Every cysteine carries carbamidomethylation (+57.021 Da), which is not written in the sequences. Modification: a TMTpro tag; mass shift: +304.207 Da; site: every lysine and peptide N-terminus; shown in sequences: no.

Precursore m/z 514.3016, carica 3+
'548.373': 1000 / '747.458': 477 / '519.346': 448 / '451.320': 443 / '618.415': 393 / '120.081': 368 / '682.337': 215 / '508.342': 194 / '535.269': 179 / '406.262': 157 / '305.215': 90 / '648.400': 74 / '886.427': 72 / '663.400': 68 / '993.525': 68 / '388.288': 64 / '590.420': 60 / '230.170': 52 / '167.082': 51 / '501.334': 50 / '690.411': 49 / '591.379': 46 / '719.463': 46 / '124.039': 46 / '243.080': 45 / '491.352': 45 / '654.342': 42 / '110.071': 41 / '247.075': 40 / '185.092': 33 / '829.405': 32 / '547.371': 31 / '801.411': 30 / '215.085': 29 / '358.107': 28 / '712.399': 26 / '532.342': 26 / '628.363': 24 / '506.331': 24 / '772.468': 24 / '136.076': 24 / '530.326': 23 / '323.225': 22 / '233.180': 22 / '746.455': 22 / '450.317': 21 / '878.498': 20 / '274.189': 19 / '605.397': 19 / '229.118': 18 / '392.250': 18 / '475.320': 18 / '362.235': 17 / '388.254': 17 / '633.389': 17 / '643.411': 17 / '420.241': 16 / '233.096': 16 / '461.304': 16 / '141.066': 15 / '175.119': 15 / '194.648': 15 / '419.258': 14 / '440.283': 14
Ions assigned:
int. VE	229.12
int. MD	247.08
tag ion	305.22
b1	406.26
y1	451.32
a2	491.35
b2-H2O	501.33
b2	519.35
y2	548.37
a3	590.42
b3	618.42
y3	663.40
a4	719.46
b4	747.46
b5	878.50
b6	993.53
Candidates, best first:
- TLVEMDPK (prob. 0.99)
PTMs: only the fixed ones | Formula: C56[13C]14H119N11[15N]4O20S | Precursor mass error: +0.1 ppm | Backbone bonds with an ion: 7 of 7 | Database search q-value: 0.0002 | Protein: Kelch domain containing 4 (Klhdc4, D3ZU48) | Position in protein: 565-572 | Organism: Rattus norvegicus | Observed mass: 1539.883 Da

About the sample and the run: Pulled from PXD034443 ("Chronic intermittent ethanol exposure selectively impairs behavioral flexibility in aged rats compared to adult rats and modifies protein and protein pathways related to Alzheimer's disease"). Origin (species): Rattus norvegicus. Recorded for this sample: material: hippocampus; time: young adult (8 weeks old at start); tmt mix: ethanol gavage and water gavage rats; fraction: 2. Digestion of the proteins employed trypsin. The instrument was Q Exactive HF.